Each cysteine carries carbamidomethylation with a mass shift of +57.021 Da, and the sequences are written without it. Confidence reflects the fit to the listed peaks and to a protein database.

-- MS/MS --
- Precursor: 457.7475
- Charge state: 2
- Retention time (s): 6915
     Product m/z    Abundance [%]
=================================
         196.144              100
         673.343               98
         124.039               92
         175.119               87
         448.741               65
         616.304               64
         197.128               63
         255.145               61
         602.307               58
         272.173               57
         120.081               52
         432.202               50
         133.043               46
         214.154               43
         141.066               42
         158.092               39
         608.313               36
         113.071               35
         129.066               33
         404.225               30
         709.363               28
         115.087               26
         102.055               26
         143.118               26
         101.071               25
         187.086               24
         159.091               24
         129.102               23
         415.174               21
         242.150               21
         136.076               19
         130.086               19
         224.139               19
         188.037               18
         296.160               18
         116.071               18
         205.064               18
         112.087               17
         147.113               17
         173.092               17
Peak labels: 175.119: y1, 272.173: y2, 432.202: y3, 602.307: y5, 673.343: y6, 242.150: b2, 158.092: y1-NH3, 255.145: y2-NH3, 415.174: y3-NH3, 224.139: b2-H2O, 296.160: b3-NH3, 101.071: a1, 214.154: a2, 448.741: precursor-H2O^2, 129.066: internal AG, 112.087: imm R-NH3, 133.043: imm C(cam)
Suggested sequence: QLAGICPR - 99%
Mods: only the fixed ones
Chemical formula: C38H67N13O11S
Error: +0.1 ppm
Matched intensity: 48%
Bonds covered: 5 of 7
Order taken from the database: Q1-L2, G4-I5

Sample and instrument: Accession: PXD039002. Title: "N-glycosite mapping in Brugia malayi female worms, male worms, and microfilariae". Biological source: Brugia malayi. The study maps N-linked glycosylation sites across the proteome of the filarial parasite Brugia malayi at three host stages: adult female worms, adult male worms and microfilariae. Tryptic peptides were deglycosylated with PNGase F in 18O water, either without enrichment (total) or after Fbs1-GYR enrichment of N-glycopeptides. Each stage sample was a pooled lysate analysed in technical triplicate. Conditions of this sample: material: whole worms; time: adult male; treatment: PNGase F deglycosylation in 18O water; extract: total tryptic peptides (no enrichment). Cleaved with trypsin. Note that the instrument was Q Exactive.